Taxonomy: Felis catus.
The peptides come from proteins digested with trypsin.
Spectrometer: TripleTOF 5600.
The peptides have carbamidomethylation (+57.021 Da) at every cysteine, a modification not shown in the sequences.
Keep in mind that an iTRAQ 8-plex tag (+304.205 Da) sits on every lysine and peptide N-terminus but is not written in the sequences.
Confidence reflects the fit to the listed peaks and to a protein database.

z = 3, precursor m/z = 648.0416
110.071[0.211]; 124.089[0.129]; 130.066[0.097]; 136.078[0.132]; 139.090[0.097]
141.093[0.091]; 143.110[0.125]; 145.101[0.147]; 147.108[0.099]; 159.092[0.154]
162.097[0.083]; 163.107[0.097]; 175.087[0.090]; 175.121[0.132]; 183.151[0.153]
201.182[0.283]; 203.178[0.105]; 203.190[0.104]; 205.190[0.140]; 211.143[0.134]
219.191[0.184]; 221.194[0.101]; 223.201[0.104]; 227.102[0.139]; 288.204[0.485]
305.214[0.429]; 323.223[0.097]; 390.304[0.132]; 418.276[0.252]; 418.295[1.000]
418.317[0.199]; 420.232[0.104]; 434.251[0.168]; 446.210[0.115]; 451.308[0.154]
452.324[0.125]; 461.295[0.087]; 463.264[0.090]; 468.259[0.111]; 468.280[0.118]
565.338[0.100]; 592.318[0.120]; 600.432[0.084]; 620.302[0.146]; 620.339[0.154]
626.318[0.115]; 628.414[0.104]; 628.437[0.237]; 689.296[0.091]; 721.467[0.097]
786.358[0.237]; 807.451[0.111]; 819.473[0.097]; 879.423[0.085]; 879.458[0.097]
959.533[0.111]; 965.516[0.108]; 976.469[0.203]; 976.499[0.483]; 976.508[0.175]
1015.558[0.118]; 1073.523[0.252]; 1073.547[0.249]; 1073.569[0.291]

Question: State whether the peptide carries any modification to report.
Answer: No, none to report.

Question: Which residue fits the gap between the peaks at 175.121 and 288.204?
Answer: A gap of 113.083 fits leucine or isoleucine (L/I), residue mass 113.084.

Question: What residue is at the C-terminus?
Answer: Arginine, i.e. R.

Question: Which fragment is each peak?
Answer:
110.071 → H immonium
175.121 → y1
288.204 → y2
305.214 → intact tag
390.304 → a1
418.295 → b1
600.432 → a3
628.437 → b3
879.458 → y8
976.499 → y9
1073.547 → y10

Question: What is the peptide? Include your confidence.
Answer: IPLLQPPGGPHQDLR, firm

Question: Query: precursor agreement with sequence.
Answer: Error in ppm: -3.8 (calculated m/z 648.0440).

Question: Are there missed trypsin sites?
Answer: None.

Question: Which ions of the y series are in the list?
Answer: y1, y2, y8, y9 and y10.

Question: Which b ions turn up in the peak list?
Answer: b1 and b3.